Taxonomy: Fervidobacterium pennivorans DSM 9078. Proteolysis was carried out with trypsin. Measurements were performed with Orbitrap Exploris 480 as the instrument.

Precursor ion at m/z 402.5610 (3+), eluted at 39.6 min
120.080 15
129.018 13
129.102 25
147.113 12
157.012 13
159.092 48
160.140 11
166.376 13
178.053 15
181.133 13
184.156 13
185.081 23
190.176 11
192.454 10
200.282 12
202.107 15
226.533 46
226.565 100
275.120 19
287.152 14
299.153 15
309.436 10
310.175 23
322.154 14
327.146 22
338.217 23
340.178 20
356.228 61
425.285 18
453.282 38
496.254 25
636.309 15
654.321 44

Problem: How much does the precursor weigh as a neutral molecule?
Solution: Evaluating 3 × (m/z − 1.00728) gives 1204.661 Da.

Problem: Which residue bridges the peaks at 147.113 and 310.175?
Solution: The spacing of 163.062 matches tyrosine (Y), whose residue mass is 163.063.

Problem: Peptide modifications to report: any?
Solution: No, none.

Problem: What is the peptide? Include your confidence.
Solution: KNLPVGTWYK
Probability correct: 99%

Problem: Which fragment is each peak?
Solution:
m/z 147.11: y1
m/z 310.18: y2
m/z 496.25: y3
m/z 299.15: y4^2+
m/z 654.32: y5
m/z 356.23: b3
m/z 453.28: b4
m/z 129.10: y1-18
m/z 636.31: y5-18
m/z 338.22: b3-18
m/z 425.29: a4
m/z 159.09: immonium W

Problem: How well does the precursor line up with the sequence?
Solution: Calculation gives m/z 402.5608, hence an error of +0.6 ppm.

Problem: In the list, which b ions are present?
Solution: b3 and b4.